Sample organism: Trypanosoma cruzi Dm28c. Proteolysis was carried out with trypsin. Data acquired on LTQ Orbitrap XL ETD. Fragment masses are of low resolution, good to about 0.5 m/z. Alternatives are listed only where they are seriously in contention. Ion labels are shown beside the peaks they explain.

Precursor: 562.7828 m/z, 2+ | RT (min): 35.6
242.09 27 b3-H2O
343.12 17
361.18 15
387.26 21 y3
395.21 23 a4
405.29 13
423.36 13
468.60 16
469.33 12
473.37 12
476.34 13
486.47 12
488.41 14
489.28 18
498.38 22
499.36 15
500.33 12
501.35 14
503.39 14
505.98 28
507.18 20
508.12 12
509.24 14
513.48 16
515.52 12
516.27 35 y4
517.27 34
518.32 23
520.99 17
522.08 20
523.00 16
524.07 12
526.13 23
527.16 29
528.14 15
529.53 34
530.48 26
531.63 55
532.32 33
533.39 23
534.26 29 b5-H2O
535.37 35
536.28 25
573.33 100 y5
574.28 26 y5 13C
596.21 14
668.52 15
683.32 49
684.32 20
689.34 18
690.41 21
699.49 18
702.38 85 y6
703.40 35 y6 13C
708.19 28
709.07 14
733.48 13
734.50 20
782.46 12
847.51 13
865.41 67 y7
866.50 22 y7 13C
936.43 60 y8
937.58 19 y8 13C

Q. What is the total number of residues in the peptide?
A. Length: 10 residues.

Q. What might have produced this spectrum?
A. TSAYEGEIVR
Estimated confidence: 0.99